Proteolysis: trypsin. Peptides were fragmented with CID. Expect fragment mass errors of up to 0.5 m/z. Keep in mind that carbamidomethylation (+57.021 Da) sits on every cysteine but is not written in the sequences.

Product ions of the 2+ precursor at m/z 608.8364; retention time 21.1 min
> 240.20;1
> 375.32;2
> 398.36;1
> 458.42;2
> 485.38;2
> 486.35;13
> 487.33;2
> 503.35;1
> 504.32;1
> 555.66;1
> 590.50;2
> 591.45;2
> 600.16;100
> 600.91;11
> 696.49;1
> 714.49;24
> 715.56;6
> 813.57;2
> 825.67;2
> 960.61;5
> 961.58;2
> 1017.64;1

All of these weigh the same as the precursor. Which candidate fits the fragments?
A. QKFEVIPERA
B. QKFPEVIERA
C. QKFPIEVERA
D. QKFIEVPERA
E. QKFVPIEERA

QKFVPIEERA (E).

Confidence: 0.99
Ions assigned:
240.20: b2-NH3
375.32: y3
485.38: b4-H2O
486.35: b4-NH3 or y4-H2O
503.35: b4
504.32: y4
600.16: prec-H2O++
714.49: y6
715.56: y6 M+1
813.57: y7
960.61: y8
961.58: y8 M+1